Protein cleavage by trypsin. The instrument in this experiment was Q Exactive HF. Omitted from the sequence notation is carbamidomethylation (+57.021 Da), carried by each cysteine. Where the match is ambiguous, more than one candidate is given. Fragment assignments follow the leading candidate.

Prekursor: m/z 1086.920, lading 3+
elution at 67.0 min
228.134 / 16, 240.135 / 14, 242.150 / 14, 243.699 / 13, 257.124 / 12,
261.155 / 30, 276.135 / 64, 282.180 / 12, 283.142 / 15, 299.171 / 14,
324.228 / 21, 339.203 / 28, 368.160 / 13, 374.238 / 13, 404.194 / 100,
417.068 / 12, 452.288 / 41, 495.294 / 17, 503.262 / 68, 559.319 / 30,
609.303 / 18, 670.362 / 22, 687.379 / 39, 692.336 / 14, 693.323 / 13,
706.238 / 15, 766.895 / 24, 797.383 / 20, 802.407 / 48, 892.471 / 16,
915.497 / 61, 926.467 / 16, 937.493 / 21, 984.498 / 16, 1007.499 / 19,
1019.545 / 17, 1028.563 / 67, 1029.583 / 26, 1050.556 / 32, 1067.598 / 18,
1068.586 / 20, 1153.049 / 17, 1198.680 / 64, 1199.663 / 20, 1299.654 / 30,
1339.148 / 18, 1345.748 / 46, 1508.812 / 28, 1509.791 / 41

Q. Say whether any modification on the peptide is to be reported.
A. No, none.

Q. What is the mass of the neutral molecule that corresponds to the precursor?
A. The neutral mass is 3257.738 Da, from (m/z − 1.00728) × 3.

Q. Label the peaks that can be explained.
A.
y2 +NK: 261.155
y3 +L: 374.238
y5 +GQ: 559.319
y6 +Q: 687.379
y7 +D: 802.407
y8 +L: 915.497
y9 +L: 1028.563
y11 +GI: 1198.680
y12 +F: 1345.748
y13 +Y: 1508.812
b2 +FQ: 276.135
b3 +Q: 404.194
b4 +V: 503.262
b8: 926.467
b12: 1299.654
b14 +PL: 1509.791
y6-NH3: 670.362
internal QV: 228.134
internal LQ: 242.150
internal QQ: 257.124
internal PQG: 283.142
internal GQL: 299.171
internal PLL: 324.228
internal YFG: 368.160
internal PLLQ: 452.288
internal PTPQGQ: 609.303

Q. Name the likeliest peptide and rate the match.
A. FQQVPTPQGQTSPLLQYFGILLDQGQLNK
Reliability: 99%

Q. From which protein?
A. Clathrin (V9TLV5, Locusta migratoria), residues 407 to 435.

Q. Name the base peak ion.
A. m/z 404.194 is due to b3, that is, the first 3 residues (FQQ), charge 1+.